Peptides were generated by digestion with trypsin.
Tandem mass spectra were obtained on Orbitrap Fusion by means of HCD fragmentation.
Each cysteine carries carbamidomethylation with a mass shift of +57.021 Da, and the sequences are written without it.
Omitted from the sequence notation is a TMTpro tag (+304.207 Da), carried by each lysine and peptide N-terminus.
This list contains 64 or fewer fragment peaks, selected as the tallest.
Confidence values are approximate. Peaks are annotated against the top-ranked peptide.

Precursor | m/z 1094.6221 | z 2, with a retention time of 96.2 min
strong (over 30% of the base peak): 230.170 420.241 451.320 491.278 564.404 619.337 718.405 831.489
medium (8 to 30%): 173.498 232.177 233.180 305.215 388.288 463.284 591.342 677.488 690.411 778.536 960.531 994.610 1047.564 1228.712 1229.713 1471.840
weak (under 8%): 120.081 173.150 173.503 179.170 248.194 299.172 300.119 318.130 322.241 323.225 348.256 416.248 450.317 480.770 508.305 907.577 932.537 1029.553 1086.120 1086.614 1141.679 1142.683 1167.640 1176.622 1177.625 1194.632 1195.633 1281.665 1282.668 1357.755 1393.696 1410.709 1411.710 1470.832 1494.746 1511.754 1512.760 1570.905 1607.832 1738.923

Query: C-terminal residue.
Lysine, written K.

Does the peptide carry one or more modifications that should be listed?
No, nothing to report.

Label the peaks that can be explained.
y(1) +K (451.320), y(2) +L (564.404), y(3) +L (677.488), y(4) +T (778.536), y(5) +E (907.577), y(6) +S (994.610), y(7) +F (1141.679), y(8) +S (1228.712), y(9) +E (1357.755), y(10) +L (1470.832), b(1) +D (420.241), b(2) +A (491.278), b(3) +Q (619.337), b(4) +V (718.405), b(5) +L (831.489), b(6) +E (960.531), b(7) +S (1047.564), b(8) +F (1194.632), b(9) +S (1281.665), b(10) +E (1410.709), b(11) +T (1511.754), b(7)-H2O (1029.553), b(8)-H2O (1176.622), a(2) (463.284), a(3) (591.342), a(4) (690.411), a(6) (932.537), AQV internal (299.172), SET-H2O internal (300.119), SET internal (318.130), imm. F (120.081), tag ion (305.215), b(8) isotope (1195.633), y(8) isotope (1229.713), b(9) isotope (1282.668), b(10) isotope (1411.710), b(11) isotope (1512.760)

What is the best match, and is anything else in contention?
DAQVLESFSETLLK 0.99

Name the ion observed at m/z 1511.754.
m/z 1511.754, ion b(11), the first 11 residues (DAQVLESFSET), charge 1+.

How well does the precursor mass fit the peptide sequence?
Expected m/z 1094.6215; deviation +0.6 ppm.